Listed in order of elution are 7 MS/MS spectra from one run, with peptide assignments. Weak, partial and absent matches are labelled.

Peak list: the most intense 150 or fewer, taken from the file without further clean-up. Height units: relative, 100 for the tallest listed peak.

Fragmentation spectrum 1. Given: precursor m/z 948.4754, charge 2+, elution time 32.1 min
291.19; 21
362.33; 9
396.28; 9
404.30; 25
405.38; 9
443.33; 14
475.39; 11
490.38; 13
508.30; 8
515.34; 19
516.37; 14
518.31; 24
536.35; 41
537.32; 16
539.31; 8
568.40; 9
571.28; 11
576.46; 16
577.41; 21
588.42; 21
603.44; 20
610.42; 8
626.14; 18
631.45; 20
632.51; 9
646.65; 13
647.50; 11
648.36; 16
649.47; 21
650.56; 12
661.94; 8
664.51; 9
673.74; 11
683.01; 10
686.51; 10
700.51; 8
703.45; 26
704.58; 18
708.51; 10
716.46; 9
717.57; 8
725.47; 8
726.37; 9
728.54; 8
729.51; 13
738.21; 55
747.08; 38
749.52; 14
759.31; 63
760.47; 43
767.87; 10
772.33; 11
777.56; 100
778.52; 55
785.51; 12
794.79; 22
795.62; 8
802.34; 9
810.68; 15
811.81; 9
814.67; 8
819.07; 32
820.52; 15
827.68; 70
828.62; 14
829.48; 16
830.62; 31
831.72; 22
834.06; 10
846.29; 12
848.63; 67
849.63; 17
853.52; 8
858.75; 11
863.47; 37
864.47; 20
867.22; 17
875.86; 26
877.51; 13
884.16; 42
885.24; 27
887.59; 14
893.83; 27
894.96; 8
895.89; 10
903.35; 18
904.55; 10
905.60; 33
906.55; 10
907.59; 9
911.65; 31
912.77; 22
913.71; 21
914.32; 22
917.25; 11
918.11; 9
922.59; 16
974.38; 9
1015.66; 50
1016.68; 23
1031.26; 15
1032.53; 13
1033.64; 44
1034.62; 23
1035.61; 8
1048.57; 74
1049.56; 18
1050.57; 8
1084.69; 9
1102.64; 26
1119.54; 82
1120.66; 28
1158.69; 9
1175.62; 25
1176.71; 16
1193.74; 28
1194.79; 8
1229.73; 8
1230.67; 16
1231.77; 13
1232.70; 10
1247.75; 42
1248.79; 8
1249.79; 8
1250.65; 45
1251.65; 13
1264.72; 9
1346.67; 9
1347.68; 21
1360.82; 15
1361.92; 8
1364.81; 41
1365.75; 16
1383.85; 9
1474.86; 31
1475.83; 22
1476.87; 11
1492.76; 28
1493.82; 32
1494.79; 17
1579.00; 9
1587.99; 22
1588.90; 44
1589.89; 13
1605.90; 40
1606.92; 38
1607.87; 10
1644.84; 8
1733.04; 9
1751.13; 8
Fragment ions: 291.19 [y3], 404.30 [y4], 703.45 [y7], 863.47 [y8], 1048.57 [y10], 1119.54 [y11], 1247.75 [y12], 1360.82 [y13], 827.68 [y15²⁺], 884.16 [y16²⁺], 536.35 [b4], 649.47 [b5], 777.56 [b6], 848.63 [b7], 905.60 [b8], 1033.64 [b9], 1193.74 [b10], 1250.65 [b11], 1364.81 [b12], 1492.76 [b13], 747.08 [b13²⁺], 1605.90 [b14], 515.34 [y5-NH3], 1102.64 [y11-NH3], 1230.67 [y12-NH3], 518.31 [b4-H2O], 631.45 [b5-H2O], 830.62 [b7-H2O], 887.59 [b8-H2O], 1015.66 [b9-H2O], 1175.62 [b10-H2O], 1347.68 [b12-NH3], 1588.90 [b14-NH3], 1644.84 [b15-H2O], 508.30 [a4], 749.52 [a6], 820.52 [a7], 405.38 [y4 13C], 537.32 [b4 13C], 632.51 [b5-H2O 13C], 650.56 [b5 13C], 778.52 [b6 13C], 831.72 [b7-H2O 13C], 849.63 [b7 13C], 864.47 [y8 13C], 906.55 [b8 13C], 1016.68 [b9-H2O 13C], 1034.62 [b9 13C], 1049.56 [y10 13C], 1120.66 [y11 13C], 1176.71 [b10-H2O 13C], 1194.79 [b10 13C], 1231.77 [y12-NH3 13C], 1248.79 [y12 13C], 1251.65 [b11 13C], 1361.92 [y13 13C], 1365.75 [b12 13C], 1493.82 [b13 13C], 1589.89 [b14-NH3 13C], 1606.92 [b14 13C]
Candidate sequences:
- EIVH(cam)IQAGQC(cam)GNQIGSK - leaning, 65%

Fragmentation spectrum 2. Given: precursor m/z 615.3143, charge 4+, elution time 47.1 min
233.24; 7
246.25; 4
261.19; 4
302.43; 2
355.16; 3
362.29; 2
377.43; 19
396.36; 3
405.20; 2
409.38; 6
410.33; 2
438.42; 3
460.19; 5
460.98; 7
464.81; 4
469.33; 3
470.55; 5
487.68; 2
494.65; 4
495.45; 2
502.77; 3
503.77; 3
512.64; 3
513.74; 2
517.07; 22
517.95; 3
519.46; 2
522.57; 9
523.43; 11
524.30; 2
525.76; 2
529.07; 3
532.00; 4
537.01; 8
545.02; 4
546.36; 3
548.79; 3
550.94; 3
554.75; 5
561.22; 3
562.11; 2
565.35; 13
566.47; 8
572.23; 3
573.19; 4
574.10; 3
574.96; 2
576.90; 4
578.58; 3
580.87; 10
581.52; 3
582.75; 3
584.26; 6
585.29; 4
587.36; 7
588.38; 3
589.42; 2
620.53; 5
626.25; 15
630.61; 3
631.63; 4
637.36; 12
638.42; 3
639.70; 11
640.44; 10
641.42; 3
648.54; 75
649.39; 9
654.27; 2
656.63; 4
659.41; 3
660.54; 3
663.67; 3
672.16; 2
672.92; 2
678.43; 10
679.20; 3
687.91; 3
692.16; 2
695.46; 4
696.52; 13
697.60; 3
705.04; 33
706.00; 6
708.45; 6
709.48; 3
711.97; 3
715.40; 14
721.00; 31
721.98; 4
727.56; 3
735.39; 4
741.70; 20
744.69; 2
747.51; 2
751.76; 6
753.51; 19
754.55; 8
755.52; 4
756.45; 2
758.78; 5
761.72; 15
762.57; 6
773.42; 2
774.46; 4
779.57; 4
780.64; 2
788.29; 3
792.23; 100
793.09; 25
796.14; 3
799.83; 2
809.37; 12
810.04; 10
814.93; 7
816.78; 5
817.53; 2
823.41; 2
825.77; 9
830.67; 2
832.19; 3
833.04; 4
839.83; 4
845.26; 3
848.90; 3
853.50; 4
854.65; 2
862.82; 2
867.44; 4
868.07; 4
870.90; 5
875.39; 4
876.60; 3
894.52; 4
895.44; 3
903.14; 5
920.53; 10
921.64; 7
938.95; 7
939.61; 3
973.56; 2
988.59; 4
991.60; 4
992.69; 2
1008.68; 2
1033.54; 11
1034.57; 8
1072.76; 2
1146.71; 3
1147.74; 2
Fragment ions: -
Candidate sequences: none found

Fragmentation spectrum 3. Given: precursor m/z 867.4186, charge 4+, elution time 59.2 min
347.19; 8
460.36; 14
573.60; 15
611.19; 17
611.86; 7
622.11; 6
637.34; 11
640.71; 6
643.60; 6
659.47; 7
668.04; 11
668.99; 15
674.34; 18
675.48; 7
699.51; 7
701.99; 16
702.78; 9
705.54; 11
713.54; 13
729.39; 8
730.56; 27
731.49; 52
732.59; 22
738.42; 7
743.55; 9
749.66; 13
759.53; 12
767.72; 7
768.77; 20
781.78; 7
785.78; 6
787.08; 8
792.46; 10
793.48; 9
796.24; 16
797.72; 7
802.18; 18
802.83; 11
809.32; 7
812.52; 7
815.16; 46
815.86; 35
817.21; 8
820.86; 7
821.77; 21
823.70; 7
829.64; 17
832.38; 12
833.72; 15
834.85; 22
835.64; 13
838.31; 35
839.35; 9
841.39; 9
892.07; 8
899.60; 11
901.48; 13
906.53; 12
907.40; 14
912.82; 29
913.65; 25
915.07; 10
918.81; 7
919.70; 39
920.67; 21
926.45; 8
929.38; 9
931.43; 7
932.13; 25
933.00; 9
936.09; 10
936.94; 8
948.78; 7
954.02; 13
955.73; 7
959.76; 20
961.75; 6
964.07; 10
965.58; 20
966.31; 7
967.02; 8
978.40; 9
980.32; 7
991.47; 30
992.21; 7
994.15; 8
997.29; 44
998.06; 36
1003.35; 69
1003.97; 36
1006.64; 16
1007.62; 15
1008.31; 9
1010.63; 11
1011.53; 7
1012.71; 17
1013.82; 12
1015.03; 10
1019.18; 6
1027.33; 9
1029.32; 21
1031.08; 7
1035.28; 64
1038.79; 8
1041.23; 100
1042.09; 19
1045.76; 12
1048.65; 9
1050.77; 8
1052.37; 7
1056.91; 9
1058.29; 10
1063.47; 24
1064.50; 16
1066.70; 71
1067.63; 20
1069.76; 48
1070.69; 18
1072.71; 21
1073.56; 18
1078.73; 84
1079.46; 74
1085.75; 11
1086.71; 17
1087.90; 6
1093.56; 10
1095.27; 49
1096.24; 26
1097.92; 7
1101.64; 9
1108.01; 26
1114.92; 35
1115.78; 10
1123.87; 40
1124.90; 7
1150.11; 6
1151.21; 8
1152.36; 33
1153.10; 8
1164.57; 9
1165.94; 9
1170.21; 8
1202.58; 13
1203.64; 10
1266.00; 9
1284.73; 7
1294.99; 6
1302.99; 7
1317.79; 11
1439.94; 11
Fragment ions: 347.19 [y3], 460.36 [y4], 674.34 [y6], 731.49 [y7], 919.70 [y9], 1006.64 [y10], 1063.47 [y11], 1164.57 [y12], 1003.97 [y29³⁺], 980.32 [b8], 1093.56 [b9], 1066.70 [b18²⁺], 1152.36 [b21²⁺], 1202.58 [b22²⁺], 1302.99 [b25²⁺], 1003.35 [b29³⁺], 1078.73 [b31³⁺], 713.54 [b12²⁺ or y7-H2O], 730.56 [y22³⁺ or b19³⁺], 749.66 [y23³⁺ or b20³⁺], 1095.27 [y22²⁺ or b19²⁺], 1123.87 [y23²⁺ or b20²⁺], 675.48 [y6 13C], 732.59 [y7 13C], 920.67 [y9 13C], 1064.50 [y11 13C]
Candidate sequences:
- KEAESC(cam)DC(cam)LQGFQIAH(cam)SLGGGTGSGMGTLLISK - doubtful, 35%
- KEAESC(cam)D(cam)C(cam)LQGFQIAHSLGGGTGSGMGTLLISK - doubtful, 15%
- KE(cam)AESC(cam)DC(cam)LQGFQIAHSLGGGTGSGMGTLLISK - doubtful, 10%
- KEAE(cam)SC(cam)DC(cam)LQGFQIAHSLGGGTGSGMGTLLISK - doubtful, 5%

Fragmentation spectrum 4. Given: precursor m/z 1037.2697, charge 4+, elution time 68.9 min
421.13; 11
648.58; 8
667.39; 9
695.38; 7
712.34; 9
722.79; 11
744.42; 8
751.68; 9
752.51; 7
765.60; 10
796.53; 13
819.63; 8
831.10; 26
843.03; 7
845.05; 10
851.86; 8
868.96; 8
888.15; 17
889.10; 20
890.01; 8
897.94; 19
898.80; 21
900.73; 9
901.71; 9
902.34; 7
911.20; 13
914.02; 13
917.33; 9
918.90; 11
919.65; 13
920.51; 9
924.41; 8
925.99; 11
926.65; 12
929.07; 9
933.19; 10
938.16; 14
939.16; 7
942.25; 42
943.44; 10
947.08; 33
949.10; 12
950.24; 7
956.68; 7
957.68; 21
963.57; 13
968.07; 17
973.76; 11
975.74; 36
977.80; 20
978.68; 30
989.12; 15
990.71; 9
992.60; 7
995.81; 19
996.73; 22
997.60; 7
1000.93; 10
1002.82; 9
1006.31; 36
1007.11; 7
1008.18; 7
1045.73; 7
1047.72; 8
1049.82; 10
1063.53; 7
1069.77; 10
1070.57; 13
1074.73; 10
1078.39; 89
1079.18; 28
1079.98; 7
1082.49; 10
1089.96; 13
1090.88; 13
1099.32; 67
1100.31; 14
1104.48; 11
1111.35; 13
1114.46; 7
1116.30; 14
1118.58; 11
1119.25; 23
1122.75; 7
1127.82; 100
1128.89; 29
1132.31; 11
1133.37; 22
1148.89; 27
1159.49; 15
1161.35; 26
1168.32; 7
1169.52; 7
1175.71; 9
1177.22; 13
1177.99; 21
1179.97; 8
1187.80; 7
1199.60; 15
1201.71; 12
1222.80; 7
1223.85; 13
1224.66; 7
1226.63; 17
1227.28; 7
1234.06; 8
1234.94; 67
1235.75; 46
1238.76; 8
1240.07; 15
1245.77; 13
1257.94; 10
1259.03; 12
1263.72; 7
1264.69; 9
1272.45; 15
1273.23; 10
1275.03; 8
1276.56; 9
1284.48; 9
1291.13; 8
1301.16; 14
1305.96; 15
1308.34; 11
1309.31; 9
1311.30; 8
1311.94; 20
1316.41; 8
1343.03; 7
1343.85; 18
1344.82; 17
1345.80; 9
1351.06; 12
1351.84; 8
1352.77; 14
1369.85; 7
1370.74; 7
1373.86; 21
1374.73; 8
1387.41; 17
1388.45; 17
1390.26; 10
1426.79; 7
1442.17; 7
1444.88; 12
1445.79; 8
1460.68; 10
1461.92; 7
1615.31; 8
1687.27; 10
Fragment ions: 765.60 [y6], 975.74 [y8], 942.25 [y16²⁺], 1078.39 [y19²⁺], 1127.82 [y20²⁺], 1177.22 [y21²⁺], 1308.34 [y23²⁺], 1387.41 [y25²⁺], 1099.32 [y29³⁺], 1082.49 [b10], 947.08 [b17²⁺], 996.73 [b18²⁺], 1442.17 [y26-H2O²⁺], 1426.79 [b13-H2O], 1234.94 [y22²⁺ or y33³⁺]
Candidate sequences:
- TIVMGVNHTEYQASM(ox)DVVSNASC(cam)TTNC(cam)LAPLVH(cam)VLLK - doubtful, 35%

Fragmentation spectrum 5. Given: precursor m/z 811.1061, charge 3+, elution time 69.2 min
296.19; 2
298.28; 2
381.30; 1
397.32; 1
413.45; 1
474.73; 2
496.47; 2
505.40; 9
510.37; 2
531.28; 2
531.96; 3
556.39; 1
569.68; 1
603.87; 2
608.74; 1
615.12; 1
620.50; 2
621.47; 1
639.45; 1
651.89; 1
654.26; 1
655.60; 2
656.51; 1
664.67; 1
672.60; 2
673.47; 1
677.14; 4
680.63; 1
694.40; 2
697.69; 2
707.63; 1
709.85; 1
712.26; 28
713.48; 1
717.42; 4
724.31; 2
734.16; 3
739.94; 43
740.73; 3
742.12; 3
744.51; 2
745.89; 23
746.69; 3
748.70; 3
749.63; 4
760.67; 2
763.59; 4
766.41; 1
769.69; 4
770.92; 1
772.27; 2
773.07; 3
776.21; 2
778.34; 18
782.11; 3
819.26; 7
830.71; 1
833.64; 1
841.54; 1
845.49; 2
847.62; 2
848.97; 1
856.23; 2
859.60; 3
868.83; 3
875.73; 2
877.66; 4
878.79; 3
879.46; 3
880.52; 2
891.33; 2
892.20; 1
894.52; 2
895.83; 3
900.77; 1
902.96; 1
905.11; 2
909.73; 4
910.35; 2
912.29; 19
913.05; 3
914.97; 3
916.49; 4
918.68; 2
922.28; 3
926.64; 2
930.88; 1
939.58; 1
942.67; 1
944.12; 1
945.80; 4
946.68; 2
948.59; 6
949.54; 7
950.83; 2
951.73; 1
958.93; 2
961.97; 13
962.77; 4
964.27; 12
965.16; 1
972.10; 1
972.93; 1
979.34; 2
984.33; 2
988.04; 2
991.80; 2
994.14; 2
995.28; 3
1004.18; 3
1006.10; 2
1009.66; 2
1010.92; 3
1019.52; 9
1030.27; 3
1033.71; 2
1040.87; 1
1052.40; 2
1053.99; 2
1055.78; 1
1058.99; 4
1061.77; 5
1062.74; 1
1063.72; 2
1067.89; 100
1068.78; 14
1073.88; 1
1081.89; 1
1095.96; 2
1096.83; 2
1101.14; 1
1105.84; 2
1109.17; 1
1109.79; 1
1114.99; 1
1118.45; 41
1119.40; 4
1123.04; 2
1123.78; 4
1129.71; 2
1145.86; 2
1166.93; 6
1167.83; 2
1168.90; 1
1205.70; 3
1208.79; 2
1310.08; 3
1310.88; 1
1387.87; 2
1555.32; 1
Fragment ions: -
Candidate sequences: no confident match

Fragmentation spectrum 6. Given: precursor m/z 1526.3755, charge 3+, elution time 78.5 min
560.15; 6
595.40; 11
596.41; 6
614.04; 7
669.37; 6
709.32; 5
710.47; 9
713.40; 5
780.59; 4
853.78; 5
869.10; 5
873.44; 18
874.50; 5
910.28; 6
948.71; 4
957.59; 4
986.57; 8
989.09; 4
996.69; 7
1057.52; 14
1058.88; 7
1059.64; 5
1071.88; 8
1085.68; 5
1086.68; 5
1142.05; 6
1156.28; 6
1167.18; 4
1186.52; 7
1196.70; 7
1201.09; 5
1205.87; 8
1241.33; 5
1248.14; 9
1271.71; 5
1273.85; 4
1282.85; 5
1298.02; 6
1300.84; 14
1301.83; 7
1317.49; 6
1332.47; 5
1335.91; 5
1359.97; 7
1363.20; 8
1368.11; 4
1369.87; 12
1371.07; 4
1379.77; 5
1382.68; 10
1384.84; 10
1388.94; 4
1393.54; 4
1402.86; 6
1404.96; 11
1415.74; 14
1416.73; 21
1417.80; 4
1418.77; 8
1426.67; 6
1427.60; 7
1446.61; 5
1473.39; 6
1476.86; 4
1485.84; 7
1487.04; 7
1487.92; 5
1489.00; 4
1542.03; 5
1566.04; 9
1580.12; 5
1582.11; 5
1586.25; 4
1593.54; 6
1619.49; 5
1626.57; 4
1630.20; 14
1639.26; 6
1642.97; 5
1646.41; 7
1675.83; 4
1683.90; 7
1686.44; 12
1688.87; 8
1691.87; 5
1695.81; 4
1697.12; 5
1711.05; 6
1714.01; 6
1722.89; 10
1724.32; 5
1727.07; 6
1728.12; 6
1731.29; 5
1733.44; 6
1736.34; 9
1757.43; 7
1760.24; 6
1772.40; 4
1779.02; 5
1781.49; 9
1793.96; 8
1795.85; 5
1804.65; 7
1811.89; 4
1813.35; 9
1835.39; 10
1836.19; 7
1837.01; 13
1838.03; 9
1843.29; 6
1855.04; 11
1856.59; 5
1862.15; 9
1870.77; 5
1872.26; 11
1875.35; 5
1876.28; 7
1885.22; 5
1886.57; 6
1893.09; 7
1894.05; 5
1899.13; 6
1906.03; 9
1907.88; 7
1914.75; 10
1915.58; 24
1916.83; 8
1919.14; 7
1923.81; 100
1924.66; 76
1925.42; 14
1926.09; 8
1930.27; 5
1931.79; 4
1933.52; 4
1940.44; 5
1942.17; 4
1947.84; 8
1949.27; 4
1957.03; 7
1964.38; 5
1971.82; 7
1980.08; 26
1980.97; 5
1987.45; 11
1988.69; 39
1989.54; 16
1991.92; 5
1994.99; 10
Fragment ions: 595.40 [y4], 710.47 [y5], 873.44 [y6], 986.57 [y7], 1057.52 [y8], 1300.84 [y10], 1415.74 [y11], 1688.87 [y13], 1736.34 [y29²⁺], 1923.81 [y32²⁺], 1988.69 [y33²⁺], 1916.83 [y15-H2O], 1855.04 [b17-NH3], 1248.14 [b23-H2O²⁺], 874.50 [y6 13C], 1301.83 [y10 13C]
Candidate sequences:
- VSDTVVEPYN(deam)TTLSVHQLVENADEVM(ox)C(cam)IDNEALYDIC(cam)FR with an M+1 precursor - tentative, 50%
- VSDTVVEPYNTTLSVHQLVEN(deam)ADEVM(ox)C(cam)IDNEALYDIC(cam)FR with an M+1 precursor - doubtful, 25%
- VSDTVVEPYNTTLSVHQ(deam)LVENADEVM(ox)C(cam)IDNEALYDIC(cam)FR with an M+1 precursor - doubtful, 5%

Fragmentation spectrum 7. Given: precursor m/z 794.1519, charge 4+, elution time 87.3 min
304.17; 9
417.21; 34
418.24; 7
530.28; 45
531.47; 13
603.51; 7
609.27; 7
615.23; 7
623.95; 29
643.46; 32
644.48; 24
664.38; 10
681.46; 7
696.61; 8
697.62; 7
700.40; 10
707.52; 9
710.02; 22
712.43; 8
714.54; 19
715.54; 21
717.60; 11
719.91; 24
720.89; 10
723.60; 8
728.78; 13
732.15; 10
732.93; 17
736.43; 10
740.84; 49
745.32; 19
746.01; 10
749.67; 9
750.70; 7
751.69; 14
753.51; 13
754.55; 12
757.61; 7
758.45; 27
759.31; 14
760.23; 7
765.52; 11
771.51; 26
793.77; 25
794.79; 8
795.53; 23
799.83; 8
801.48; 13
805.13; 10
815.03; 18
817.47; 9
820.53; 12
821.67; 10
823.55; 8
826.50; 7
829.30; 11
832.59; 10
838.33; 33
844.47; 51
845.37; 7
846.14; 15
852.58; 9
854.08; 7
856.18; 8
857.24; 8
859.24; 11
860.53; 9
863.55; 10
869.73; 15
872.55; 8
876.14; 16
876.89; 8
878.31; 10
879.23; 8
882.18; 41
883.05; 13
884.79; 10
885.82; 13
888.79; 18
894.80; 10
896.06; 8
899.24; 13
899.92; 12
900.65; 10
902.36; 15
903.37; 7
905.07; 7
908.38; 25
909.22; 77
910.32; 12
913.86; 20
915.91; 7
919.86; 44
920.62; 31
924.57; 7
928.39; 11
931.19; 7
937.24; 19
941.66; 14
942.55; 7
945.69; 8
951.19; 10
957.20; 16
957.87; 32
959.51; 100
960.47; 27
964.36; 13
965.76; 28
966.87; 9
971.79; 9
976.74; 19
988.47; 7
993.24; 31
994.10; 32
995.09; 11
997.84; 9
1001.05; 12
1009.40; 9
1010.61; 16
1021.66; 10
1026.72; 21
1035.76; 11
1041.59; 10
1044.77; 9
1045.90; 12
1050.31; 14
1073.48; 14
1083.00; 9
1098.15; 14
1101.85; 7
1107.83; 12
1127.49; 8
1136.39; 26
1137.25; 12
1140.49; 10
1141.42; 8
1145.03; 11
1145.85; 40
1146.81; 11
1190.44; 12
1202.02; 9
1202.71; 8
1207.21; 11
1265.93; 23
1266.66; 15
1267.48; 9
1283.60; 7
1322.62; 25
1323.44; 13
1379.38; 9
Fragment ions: 304.17 [y2], 417.21 [y3], 530.28 [y4], 643.46 [y5], 714.54 [y6], 771.51 [y7], 941.66 [y9], 909.22 [b17²⁺], 1073.48 [b22²⁺], 1145.85 [b24²⁺], 1322.62 [b28²⁺], 1379.38 [b29²⁺], 924.57 [y9-NH3], 1283.60 [y14-NH3], 418.24 [y3 13C], 531.47 [y4 13C], 942.55 [y9 13C]
Candidate sequences:
- LADN(deam)C(cam)TGLQGFLAFHAVGGGTGSGLGALLLER - leaning, 80%
- LADNC(cam)TGLQ(deam)GFLAFHAVGGGTGSGLGALLLER - doubtful, 5%

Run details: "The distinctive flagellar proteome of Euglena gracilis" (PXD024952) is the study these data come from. Taxon: Euglena gracilis. Experimental condition: strain: Z1; medium: Hutner's medium; material: flagellar fraction. Protein cleavage by trypsin. For these measurements the instrument was LTQ Orbitrap Velos and fragmentation was done by CID. MS2 resolution: low (0.5 m/z tolerance).